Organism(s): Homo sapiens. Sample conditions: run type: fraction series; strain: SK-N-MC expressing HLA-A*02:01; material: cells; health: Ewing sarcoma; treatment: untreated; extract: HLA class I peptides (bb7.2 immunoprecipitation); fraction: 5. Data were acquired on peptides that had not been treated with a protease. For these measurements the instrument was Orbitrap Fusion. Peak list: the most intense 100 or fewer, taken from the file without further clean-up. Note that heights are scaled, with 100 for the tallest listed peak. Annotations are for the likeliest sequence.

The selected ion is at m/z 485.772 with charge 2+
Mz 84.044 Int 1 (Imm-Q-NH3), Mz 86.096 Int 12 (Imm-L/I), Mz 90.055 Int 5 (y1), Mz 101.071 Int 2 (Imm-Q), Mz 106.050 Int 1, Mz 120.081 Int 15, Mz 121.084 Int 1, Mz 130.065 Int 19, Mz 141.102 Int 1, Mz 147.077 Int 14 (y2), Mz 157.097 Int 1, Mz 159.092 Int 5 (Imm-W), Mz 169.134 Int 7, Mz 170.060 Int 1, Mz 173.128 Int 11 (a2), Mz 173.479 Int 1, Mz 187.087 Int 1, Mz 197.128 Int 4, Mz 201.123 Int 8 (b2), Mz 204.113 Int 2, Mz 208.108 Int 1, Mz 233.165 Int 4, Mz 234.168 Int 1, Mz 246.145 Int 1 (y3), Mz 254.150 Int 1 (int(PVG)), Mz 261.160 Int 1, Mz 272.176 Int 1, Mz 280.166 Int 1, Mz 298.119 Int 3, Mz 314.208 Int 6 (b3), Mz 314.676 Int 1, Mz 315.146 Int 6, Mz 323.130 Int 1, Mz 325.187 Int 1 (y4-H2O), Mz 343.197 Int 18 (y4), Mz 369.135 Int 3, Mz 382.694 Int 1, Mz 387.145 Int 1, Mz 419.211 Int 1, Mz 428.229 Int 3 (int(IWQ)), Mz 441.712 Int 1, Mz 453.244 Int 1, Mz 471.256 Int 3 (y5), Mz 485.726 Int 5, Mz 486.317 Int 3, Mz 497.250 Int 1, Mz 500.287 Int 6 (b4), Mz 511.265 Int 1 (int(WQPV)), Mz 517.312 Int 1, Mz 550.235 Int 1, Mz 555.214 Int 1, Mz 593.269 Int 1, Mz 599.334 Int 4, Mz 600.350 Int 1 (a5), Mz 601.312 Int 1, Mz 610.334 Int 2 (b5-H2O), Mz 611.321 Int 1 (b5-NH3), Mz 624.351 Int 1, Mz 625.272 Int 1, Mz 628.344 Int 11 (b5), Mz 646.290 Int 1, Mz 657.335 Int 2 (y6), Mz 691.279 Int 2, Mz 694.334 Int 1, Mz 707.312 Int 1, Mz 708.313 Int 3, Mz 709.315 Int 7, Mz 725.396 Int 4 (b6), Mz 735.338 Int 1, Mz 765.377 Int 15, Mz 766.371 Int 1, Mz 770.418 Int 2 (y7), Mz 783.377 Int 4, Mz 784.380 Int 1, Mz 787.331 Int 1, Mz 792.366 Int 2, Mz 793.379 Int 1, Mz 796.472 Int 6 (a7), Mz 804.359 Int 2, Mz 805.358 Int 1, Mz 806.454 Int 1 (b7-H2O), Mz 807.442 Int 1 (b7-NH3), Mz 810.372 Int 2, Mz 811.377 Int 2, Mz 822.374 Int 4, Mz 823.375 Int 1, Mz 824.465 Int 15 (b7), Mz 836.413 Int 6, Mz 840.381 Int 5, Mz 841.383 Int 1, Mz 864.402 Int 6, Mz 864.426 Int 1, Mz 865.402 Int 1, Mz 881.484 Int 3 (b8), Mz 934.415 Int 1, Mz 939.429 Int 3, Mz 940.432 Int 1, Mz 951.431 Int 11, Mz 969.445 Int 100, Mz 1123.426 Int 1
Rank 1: SLIWQPVGA
Probability correct: 0.99
Chemical formula: C46H71N11O12; Calculated mass: 969.5284 Da; Share of listed intensity explained: 34%; Bond coverage: 7 of 8; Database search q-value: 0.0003; Protein match: Putative transmembrane protein INAFM2 (INAFM2, P0DMQ5); Organism: Homo sapiens; Order taken from the database: S1-L2